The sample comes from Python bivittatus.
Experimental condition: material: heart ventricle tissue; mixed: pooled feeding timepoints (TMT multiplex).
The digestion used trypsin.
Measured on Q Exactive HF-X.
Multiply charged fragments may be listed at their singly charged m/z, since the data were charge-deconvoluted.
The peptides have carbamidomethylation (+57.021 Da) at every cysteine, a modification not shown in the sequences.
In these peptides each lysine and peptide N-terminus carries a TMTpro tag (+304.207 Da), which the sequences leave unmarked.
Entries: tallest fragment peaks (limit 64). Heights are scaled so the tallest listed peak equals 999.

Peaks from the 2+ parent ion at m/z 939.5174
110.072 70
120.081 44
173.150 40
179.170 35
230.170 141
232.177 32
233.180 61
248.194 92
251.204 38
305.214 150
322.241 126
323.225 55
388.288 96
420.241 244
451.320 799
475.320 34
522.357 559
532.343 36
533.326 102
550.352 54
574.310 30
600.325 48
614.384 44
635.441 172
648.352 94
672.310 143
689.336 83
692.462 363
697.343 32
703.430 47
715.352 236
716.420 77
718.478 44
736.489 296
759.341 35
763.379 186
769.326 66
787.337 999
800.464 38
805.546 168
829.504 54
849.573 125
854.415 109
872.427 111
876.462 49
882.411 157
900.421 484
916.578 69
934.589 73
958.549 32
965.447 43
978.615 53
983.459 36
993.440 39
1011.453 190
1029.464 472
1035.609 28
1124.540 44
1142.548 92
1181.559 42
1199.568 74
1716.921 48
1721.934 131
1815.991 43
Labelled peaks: y(1)+ +K at 451.320, y(2)+ +A at 522.357, y(3)+ +L at 635.441, y(4)+ +T at 736.489, y(5)+ +I at 849.573, y(6)+ +E at 978.615, b(1)+ +D at 420.241, b(2)+ +I at 533.326, b(3)+ +D[Cation:Al] at 672.310, b(4)+ +D at 787.337, b(5)+ +L at 900.421, b(6)+ +E at 1029.464, b(7)+ +I at 1142.548, y(4)-H2O+ at 718.478, b(4)-H2O+ at 769.326, b(5)-H2O+ at 882.411, b(6)-H2O+ at 1011.453, b(7)-H2O+ at 1124.540, a(4)+ at 759.341, a(5)+ at 872.427, whole tag at 305.214
Candidate: DIDDLEITLAK with an aluminium ion in place of three protons (+23.958 Da); the site is not settled (possible, 45%); else DIDDLELTLAK, carrying an aluminium ion in place of three protons (+23.958 Da) at an undetermined site (possible, 45%)
Neutral mass: 1877.020 Da